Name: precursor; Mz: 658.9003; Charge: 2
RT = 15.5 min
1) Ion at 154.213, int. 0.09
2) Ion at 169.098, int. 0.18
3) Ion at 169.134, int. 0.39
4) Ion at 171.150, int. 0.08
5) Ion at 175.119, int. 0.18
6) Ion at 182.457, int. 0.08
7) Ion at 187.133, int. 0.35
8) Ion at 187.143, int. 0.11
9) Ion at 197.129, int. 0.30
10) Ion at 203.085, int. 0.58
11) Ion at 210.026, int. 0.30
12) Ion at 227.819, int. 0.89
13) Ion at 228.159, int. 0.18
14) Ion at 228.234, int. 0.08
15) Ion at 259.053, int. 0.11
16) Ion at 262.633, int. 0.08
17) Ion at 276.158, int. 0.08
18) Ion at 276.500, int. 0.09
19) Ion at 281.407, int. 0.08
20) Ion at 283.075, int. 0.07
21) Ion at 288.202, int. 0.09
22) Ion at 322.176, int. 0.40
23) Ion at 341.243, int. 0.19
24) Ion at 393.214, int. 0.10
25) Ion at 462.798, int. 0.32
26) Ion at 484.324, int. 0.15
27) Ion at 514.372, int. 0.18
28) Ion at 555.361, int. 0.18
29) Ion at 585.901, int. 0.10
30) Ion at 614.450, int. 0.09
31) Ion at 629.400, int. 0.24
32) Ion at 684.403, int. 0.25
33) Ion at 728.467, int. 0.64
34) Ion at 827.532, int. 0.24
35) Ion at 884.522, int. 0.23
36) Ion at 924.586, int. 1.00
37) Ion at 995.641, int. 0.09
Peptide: (pyro)-QLPAPVVDLLLR
ID confidence: confident, 99%
Modified residues: cyclisation to pyroglutamate on the N-terminus | Chemical formula: C62H105N15O16 | Matched intensity: 44% | Measured neutral mass: 1315.786 Da | Stretches of unproven order: Q1-P3
Fragment assignments: int PA 169.098; y1 175.119; a2 197.129; y2 288.202; b3 322.176; b4 393.214; y8^2 462.798; y4 514.372; y5 629.400; y6 728.467; y7 827.532; y8 924.586

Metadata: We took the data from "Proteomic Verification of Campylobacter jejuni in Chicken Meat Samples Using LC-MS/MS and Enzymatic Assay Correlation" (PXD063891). Sample conditions: material: bacterial colonies isolated from retail chicken meat; medium: selective agar, microaerobic, 37 °C; extract: whole-cell lysate, in-gel trypsin digest. The proteins underwent trypsin digestion. Data were collected on Orbitrap Exploris 240.